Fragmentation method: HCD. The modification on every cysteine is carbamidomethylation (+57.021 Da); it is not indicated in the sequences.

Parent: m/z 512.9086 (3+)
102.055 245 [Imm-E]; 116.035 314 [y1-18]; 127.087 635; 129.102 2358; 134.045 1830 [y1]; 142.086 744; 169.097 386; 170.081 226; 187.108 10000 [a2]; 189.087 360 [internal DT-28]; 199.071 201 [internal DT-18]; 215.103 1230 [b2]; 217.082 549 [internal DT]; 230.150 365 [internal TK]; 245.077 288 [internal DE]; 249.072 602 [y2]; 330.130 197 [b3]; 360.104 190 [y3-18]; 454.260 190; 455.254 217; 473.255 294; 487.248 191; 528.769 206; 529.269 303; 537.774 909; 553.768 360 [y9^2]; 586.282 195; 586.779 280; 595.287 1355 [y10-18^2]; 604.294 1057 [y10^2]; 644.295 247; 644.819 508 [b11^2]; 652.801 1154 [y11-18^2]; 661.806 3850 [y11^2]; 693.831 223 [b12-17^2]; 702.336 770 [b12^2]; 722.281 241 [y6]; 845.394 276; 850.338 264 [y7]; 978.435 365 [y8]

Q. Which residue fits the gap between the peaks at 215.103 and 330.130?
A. Spacing 115.027 -> aspartate (D), residue mass 115.027.

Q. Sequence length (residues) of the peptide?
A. A total of 13 residues.

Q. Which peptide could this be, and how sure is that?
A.
1) DVDTKKQKTDEDD, 99%